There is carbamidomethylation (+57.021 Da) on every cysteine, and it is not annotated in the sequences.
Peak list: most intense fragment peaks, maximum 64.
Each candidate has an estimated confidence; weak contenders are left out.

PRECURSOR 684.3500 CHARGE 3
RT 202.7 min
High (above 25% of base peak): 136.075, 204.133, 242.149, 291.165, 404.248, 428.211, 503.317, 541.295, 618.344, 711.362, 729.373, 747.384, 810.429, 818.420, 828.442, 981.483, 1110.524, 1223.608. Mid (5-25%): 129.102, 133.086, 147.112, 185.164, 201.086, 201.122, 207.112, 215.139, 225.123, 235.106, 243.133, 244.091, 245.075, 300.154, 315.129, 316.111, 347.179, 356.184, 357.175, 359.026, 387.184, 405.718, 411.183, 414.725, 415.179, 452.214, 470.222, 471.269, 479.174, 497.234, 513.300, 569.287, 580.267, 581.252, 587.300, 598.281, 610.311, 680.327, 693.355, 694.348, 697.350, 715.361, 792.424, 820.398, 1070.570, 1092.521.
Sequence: IQDALSTVLQ[Deamidated]YAEDVLSGK, 99%
Mods: deamidation on Q10
Neutral mass: 2050.028 Da
Residues whose order the peaks leave open: I1-Q2, S6-T7
Peak annotations: [(147.112, "y1 +K"), (204.133, "y2 +G"), (291.165, "y3 +S"), (404.248, "y4 +L"), (503.317, "y5 +V"), (618.344, "y6 +D"), (747.384, "y7 +E"), (818.420, "y8 +A"), (981.483, "y9 +Y"), (1110.524, "y10 +Q[Deamidated]"), (1223.608, "y11 +L"), (242.149, "b2 +IQ"), (357.175, "b3 +D"), (428.211, "b4 +A"), (541.295, "b5 +L"), (729.373, "b7 +ST"), (828.442, "b8 +V"), (1070.570, "b10 +LQ[Deamidated]"), (129.102, "y1-H2O"), (1092.521, "y10-H2O"), (225.123, "b2-NH3"), (411.183, "b4-NH3"), (610.311, "b6-H2O"), (711.362, "b7-H2O"), (810.429, "b8-H2O"), (513.300, "a5"), (201.086, "internal AE"), (201.122, "internal LS"), (207.112, "internal YA-CO"), (215.139, "internal LQ[Deamidated]-CO"), (235.106, "internal YA"), (243.133, "internal LQ[Deamidated]"), (244.091, "internal QD"), (245.075, "internal ED"), (300.154, "internal DAL"), (315.129, "internal QDA"), (316.111, "internal AED"), (387.184, "internal DALS"), (415.179, "internal AEDV"), (479.174, "internal YAED"), (136.075, "immonium Y")]

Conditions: The sample analysed here came from Homo sapiens. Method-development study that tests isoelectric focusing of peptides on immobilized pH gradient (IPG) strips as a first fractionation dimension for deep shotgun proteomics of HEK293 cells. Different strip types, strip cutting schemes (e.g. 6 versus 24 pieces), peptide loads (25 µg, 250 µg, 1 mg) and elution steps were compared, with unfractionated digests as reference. Sample details: run type: fraction series; strain: HEK293; material: cells; dose: 1 mg peptide; fraction: 01. Proteolysis: trypsin. The data were collected using HCD fragmentation.